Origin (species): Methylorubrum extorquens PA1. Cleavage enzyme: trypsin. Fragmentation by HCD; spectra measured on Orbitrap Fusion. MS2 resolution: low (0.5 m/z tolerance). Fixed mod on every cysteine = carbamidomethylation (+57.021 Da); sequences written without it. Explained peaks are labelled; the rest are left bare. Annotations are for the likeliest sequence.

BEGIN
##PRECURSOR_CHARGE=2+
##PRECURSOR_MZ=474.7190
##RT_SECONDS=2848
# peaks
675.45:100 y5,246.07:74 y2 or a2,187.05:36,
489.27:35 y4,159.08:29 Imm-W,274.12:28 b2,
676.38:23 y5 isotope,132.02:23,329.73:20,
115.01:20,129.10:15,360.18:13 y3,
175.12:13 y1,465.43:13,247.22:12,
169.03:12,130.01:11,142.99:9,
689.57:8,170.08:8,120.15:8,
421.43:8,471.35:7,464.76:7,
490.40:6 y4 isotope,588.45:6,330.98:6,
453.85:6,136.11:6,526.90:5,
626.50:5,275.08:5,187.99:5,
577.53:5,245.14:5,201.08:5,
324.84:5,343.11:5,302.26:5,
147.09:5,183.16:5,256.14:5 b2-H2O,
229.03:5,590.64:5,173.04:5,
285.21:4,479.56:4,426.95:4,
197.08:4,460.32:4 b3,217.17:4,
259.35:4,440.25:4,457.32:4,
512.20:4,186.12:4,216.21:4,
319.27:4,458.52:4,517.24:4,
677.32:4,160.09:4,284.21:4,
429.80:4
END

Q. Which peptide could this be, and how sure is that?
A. SWWENAR (prob. 99%)

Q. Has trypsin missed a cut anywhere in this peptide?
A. Zero.